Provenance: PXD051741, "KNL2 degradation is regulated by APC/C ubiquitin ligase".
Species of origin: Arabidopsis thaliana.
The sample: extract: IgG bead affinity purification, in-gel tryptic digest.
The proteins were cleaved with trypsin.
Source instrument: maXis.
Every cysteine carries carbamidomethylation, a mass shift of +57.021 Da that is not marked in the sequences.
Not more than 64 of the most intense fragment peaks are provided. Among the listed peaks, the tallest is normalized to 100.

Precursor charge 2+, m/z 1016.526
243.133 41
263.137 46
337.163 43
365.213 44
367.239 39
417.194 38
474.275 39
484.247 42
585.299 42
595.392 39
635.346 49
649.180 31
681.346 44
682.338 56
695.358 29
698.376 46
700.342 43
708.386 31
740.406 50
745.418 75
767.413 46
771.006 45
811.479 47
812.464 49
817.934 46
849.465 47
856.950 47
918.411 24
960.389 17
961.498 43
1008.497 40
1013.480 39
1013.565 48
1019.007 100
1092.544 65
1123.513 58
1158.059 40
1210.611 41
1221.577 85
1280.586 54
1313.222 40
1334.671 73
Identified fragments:
ion	m/z
y(3)	474.28
y(6)	849.47
y(8)	1092.54
y(9)	1221.58
y(10)	1334.67
b(5)	585.30
b(6)	698.38
b(6)-NH3	681.35
Match: LNIDELLEENLDFWLR (prob. 90%)
Mods: none | Elemental formula: C93H142N22O29 | Matched intensity: 22% | Bond coverage: 6 of 15 | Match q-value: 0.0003 | Order not fixed by the main ion series: L1-E5, E9-N10, L11-F13, W14-R16